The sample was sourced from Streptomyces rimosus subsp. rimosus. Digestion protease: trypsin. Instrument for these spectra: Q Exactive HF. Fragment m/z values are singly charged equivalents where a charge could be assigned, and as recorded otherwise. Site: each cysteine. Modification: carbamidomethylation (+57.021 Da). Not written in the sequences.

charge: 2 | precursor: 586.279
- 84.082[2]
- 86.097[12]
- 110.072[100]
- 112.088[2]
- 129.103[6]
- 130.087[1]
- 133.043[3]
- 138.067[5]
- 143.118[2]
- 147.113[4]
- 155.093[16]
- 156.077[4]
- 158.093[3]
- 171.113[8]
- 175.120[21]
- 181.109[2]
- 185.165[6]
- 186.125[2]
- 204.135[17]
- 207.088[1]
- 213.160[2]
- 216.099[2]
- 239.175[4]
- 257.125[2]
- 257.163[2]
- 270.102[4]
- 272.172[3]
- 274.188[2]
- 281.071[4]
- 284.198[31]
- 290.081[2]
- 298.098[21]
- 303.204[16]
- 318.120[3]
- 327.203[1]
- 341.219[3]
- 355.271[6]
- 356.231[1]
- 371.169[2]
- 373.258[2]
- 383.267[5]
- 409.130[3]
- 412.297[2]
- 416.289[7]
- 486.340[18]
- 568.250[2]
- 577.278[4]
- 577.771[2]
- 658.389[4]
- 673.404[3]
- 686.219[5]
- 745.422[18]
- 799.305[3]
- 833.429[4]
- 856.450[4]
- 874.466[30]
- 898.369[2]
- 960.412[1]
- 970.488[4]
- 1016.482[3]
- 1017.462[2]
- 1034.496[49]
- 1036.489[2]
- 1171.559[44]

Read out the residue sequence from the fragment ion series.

The precursor ion (m/z 586.279, charge 2+) has a neutral mass of 1170.543 Da.

For the y series, read from the C-terminus and start from water plus a proton (19.018):
y1 175.120: +156.102 = R
y2 274.188: +99.068 = V
y3 373.258: +99.070 = V
y4 486.340: +113.082 = L/I
y6 658.389: +172.049 = a gap that may be D + G (this step gives no order)
y7 745.422: +87.033 = S
y8 874.466: +129.044 = E
y9 1034.496: +160.030 = C(+57.02)
Intact peptide (MH+) less the final y ion: 137.05 = H

b series from the N-terminal end, starting value H+ (1.007):
b2 298.098: +297.091 = a gap that may be C(+57.02) + H (this step gives no order)
b? 686.219: +388.121 = a stretch that the mass alone does not identify
b? 799.305: +113.086 = L/I
b? 898.369: +99.064 = V
From the last b ion to the whole peptide (MH+ - H2O): 255.17 = a gap that may be R + V (this step gives no order)

What the steps support is HCES<gap 172.049>LVVR; they leave the rest open. L = Leu or Ile.

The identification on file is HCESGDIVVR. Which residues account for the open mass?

- GD: calculated 172.048, observed 172.049
Its calculated mass is 1170.545 Da, and the precursor gives 1170.543.

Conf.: firm
Marked peaks:
86.097 imm L/I
110.072 imm H
112.088 imm R-17
133.043 imm C(cam)
158.093 y1-17
175.120 y1
185.165 int(IV-28)
213.160 int(IV)
257.163 y2-17
270.102 a2
274.188 y2
290.081 int(CE)
298.098 b2
356.231 y3-17
373.258 y3
409.130 b3-18
486.340 y4
577.278 p-18^2+
577.771 p-17^2+
658.389 y6
686.219 b6
745.422 y7
799.305 b7
856.450 y8-18
874.466 y8
898.369 b8
1016.482 y9-18
1017.462 y9-17
1034.496 y9
1171.559 p